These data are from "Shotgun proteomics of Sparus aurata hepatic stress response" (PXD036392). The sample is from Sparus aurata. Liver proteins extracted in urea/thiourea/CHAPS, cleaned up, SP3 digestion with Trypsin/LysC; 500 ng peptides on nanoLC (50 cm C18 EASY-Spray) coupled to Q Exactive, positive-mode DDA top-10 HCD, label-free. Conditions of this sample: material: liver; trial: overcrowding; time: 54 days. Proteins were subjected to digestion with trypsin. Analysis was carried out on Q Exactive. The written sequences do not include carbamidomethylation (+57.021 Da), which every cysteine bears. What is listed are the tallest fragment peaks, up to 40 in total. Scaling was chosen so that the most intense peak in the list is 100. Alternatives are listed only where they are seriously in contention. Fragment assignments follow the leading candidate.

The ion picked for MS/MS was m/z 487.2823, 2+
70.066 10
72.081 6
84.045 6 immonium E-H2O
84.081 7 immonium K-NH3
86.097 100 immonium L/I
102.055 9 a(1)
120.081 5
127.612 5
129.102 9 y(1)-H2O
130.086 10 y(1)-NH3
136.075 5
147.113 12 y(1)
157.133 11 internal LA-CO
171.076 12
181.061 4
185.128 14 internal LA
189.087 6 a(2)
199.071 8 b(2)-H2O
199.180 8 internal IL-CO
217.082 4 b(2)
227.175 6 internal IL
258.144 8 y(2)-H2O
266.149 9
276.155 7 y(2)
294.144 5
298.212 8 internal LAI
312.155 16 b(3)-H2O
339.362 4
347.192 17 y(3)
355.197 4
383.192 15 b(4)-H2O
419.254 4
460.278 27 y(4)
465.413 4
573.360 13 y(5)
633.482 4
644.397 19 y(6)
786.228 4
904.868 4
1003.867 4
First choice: ESLAILAEK
Estimated probability: 99%
Alternatives: none close
Modifications: none; Chemical formula: C43H76N10O15; Error: +0.9 ppm; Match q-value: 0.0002; Protein: Alanine--glyoxylate aminotransferase (AGXT, A0A671UVS9); Residues: 371-379; Taxon: Sparus aurata; Precursor neutral mass: 972.550 Da; Order not fixed by the main ion series: E1-S2